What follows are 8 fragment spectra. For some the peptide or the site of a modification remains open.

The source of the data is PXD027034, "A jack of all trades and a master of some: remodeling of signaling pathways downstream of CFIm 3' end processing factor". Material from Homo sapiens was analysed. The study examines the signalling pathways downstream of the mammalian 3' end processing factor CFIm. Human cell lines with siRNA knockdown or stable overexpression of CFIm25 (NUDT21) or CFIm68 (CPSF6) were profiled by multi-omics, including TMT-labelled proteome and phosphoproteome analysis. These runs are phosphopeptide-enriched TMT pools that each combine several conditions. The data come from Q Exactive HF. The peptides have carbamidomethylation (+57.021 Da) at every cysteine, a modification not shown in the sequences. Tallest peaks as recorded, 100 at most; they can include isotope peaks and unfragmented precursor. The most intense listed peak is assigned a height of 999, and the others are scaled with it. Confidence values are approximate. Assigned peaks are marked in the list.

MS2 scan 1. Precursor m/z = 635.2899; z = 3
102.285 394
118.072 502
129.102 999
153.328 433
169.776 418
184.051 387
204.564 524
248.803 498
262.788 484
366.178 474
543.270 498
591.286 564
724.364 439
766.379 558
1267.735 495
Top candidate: no peptide assigned

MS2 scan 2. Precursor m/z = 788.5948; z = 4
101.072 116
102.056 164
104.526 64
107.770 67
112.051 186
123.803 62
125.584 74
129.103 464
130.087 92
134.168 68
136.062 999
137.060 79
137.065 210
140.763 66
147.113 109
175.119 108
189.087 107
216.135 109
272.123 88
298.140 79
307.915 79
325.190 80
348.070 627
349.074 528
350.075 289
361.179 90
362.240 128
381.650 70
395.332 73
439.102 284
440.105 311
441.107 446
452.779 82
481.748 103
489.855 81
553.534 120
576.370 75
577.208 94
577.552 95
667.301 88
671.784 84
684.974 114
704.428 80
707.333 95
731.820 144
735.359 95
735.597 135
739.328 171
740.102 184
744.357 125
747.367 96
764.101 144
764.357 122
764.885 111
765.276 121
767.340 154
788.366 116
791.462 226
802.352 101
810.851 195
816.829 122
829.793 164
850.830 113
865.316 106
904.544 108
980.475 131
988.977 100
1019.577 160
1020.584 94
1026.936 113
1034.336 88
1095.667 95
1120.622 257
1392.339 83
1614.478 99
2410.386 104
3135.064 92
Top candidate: no reliable match

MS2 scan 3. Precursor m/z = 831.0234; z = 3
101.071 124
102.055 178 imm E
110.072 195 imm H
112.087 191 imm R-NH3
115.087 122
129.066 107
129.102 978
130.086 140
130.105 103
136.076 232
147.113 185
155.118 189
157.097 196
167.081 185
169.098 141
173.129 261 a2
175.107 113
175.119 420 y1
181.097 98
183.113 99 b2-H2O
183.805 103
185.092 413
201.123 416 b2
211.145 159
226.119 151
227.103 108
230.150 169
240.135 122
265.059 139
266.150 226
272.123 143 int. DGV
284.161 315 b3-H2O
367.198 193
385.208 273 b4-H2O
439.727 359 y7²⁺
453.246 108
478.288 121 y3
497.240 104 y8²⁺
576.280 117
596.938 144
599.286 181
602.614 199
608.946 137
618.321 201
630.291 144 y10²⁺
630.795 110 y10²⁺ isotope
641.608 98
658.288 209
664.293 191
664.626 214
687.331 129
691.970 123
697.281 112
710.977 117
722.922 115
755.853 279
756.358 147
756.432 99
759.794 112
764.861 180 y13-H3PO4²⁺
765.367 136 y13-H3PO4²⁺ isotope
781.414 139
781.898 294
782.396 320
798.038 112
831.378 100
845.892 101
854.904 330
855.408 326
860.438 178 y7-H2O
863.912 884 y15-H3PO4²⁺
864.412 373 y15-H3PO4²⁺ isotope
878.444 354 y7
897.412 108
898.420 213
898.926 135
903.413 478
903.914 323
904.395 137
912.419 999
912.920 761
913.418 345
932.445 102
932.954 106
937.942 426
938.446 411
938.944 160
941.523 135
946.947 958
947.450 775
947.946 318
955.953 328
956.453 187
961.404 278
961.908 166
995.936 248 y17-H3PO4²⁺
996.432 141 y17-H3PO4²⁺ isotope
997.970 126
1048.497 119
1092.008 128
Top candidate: LSTTPS(+79.97)PTSS(+79.97)LHEDGVEDFRR
Conf.: very low, 20%
Alternatives: LSTTPS(+79.97)PTS(+79.97)SLHEDGVEDFRR - very low, 20%; LSTT(+79.97)PSPTSS(+79.97)LHEDGVEDFRR - very low, 15%; LSTT(+79.97)PSPTS(+79.97)SLHEDGVEDFRR - very low, 15%
The peaks do not settle the modification site.

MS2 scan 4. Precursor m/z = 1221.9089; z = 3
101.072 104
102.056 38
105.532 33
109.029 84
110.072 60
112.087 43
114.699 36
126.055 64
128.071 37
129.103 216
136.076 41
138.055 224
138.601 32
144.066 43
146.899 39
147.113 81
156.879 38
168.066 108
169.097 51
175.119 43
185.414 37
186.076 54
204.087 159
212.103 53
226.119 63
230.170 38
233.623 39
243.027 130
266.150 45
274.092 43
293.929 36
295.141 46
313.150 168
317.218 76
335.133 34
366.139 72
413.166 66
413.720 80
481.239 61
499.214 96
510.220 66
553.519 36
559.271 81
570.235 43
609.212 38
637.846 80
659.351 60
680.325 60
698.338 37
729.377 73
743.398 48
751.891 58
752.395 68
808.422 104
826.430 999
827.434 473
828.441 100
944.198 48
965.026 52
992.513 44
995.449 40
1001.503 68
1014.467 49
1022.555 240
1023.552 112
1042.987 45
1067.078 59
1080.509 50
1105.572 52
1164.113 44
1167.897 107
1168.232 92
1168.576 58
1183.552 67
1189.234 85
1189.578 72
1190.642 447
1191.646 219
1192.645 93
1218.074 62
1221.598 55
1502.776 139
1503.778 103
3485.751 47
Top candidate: no reliable match

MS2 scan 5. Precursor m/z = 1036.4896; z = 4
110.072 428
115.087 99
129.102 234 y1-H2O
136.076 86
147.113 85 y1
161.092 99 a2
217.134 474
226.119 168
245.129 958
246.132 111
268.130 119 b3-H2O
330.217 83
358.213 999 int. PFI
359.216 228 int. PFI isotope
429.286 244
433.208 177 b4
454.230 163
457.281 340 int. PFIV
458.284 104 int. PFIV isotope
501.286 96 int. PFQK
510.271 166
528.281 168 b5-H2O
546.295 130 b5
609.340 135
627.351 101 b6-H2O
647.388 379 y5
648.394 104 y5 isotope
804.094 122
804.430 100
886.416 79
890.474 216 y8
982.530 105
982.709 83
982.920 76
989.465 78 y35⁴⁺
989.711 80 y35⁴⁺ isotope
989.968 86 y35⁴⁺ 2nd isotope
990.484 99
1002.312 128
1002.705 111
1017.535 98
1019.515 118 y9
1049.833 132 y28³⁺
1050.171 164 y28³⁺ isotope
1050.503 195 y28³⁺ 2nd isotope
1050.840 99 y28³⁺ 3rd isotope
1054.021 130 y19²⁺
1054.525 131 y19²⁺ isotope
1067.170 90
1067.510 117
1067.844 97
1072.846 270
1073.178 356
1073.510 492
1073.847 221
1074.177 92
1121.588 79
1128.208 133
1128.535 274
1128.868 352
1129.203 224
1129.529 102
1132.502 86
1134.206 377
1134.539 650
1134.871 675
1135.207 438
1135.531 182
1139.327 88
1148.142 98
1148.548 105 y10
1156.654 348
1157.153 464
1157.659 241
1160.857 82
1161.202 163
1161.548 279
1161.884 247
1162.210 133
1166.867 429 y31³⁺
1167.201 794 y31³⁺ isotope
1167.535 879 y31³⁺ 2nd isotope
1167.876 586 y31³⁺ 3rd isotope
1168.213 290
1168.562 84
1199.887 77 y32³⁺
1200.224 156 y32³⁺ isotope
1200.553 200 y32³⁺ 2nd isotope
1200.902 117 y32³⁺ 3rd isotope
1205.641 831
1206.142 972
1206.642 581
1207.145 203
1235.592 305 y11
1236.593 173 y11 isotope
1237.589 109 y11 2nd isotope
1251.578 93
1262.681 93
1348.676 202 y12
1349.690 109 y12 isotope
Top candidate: STPFIVPSS(+79.97)PTEQEGRQDKPMDTSVLSEEGGEPFQKK
Conf.: moderate, 65%
Alternatives: STPFIVPS(+79.97)SPTEQEGRQDKPMDTSVLSEEGGEPFQKK - very low, 20%; STPFIVPSSPT(+79.97)EQEGRQDKPMDTSVLSEEGGEPFQKK - very low, 10%
The peaks do not settle the modification site.
Species: Homo sapiens

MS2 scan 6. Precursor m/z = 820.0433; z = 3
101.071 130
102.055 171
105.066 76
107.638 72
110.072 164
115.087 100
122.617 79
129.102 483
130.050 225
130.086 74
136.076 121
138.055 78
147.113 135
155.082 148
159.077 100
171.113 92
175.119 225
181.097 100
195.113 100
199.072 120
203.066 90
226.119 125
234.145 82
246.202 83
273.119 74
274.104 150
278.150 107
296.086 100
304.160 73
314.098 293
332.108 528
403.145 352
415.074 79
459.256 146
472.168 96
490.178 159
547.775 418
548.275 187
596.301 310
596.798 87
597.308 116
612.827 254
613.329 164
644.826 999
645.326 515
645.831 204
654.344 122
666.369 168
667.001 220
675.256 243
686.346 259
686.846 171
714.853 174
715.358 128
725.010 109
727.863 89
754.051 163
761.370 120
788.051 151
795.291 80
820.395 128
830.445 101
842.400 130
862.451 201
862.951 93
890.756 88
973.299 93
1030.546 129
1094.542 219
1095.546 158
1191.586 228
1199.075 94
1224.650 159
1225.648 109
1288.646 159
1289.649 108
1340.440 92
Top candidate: unidentified

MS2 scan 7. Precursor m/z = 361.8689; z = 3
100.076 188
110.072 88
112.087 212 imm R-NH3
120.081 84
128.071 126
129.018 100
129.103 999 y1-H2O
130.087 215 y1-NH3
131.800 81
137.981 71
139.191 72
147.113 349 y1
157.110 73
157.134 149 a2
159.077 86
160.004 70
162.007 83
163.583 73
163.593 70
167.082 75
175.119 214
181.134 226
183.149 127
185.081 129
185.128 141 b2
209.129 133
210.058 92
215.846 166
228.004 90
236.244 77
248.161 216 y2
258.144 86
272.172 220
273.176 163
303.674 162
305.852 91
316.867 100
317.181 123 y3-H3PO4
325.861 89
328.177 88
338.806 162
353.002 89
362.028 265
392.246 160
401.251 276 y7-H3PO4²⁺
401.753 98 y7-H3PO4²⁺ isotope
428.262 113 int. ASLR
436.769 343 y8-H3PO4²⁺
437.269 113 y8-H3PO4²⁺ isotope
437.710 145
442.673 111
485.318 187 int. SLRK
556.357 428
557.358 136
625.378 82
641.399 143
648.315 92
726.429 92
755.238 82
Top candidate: LASLRKS(+79.97)TK
Conf.: low, 55%
Alternatives: LAS(+79.97)LRKSTK - low, 40%
The peaks do not settle the modification site.
Species: Homo sapiens

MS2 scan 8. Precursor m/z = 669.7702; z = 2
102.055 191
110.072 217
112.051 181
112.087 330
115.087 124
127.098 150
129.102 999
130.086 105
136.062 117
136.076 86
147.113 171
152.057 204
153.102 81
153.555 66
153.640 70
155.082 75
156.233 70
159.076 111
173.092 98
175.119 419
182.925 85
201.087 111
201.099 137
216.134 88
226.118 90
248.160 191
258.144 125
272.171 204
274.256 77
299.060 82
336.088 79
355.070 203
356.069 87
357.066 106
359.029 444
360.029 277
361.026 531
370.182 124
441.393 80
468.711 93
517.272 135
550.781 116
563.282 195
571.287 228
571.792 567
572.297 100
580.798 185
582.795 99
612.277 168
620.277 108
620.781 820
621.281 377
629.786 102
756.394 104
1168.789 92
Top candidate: no reliable match